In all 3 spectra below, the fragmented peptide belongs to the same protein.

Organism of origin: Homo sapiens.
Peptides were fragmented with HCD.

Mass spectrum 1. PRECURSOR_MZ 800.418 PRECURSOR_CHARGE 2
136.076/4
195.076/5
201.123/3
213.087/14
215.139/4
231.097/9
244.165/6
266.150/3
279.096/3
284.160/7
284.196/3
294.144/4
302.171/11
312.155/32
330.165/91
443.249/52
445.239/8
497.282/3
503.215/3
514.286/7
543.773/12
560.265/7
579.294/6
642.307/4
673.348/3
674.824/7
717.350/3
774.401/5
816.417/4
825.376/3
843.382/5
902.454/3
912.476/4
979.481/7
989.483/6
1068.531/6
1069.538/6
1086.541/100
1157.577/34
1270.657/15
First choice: [Acetyl]-STVLAPSQTLDSNPK
Est. probability: 99%
Assignments: 201.123 int(TV); 213.087 b2-H2O; 215.139 int(TL); 231.097 b2; 244.165 y2; 284.196 int(VLA); 302.171 a3; 312.155 b3-H2O; 330.165 b3; 443.249 b4; 445.239 y4; 514.286 b5; 543.773 y10++; 560.265 y5; 579.294 y11++; 642.307 int(PSQTLD); 673.348 y6; 774.401 y7; 902.454 y8; 989.483 y9; 1068.531 y10-H2O; 1069.538 y10-H2O isotope; 1086.541 y10; 1157.577 y11; 1270.657 y12

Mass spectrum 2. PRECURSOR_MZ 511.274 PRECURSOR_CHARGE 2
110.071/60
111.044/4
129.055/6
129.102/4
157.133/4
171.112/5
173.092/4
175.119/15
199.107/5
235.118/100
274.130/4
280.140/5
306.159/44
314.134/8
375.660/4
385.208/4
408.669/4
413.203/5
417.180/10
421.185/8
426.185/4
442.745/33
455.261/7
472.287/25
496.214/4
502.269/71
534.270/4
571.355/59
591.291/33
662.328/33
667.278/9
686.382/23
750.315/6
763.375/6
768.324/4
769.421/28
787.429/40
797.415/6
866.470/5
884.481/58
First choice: HPTDVPSIR
Est. probability: 99%
Assignments: 110.071 imm. H; 171.112 int(PT-CO); 175.119 y1; 199.107 int(PT); 235.118 b2; 314.134 int(PTD); 413.203 int(PTDV); 442.745 y8++; 455.261 y4-NH3; 472.287 y4; 502.269 p-H2O++; 571.355 y5; 686.382 y6; 769.421 y7-H2O; 787.429 y7; 866.470 y8-H2O; 884.481 y8

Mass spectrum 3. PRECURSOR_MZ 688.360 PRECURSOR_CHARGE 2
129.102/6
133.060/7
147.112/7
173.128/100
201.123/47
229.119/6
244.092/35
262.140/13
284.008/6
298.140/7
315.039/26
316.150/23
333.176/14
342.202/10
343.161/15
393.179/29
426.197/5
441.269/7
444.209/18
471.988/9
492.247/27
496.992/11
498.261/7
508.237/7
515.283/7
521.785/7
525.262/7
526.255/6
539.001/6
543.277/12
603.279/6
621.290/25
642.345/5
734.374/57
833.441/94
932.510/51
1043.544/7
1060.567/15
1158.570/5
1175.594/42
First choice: SLDQVVLEVMDK
Est. probability: 99%
Assignments: 129.102 y1-H2O; 147.112 y1; 173.128 a2; 201.123 b2; 229.119 int(LD); 244.092 int(DQ); 262.140 y2; 298.140 b3-H2O; 316.150 b3; 342.202 int(VLE); 343.161 int(DQV); 393.179 y3; 426.197 b4-H2O; 441.269 int(VVLE); 444.209 b4; 492.247 y4; 515.283 a5; 521.785 y9-H2O++; 525.262 b5-H2O; 526.255 b5-NH3; 543.277 b5; 603.279 y5-H2O; 621.290 y5; 642.345 b6; 734.374 y6; 833.441 y7; 932.510 y8; 1043.544 y9-NH3; 1060.567 y9; 1158.570 y10-NH3; 1175.594 y10

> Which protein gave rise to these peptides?
Protein TESPA1 (TESPA1, A2RU30).

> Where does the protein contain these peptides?
HPTDVPSIR (260-268), SLDQVVLEVMDK (311-322), STVLAPSQTLDSNPK (373-387).

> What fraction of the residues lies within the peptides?
That is 36 of 521 residues, so 7%.